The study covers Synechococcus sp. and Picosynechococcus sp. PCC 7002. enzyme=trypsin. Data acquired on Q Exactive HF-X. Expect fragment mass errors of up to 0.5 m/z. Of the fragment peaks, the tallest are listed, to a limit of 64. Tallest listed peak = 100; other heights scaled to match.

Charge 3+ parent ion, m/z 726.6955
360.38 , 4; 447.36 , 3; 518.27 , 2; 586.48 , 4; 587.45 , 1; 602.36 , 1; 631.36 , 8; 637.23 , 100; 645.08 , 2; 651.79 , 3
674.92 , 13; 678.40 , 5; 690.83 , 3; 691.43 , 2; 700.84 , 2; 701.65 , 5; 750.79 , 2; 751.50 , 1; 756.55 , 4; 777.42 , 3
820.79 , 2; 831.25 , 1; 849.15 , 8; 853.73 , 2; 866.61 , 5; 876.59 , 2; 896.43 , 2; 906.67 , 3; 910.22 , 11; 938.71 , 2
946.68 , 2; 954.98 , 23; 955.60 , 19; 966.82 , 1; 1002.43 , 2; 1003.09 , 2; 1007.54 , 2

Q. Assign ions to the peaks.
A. [(360.38, "y4"), (690.83, "y14++"), (756.55, "y15++"), (849.15, "y17++"), (906.67, "y18++"), (954.98, "y19++"), (637.23, "y19+++"), (674.92, "y20+++"), (910.22, "b18++"), (938.71, "b19++")]

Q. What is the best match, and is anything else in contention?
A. VGLPDGQMGNSEVGHLNLGAGR [secure]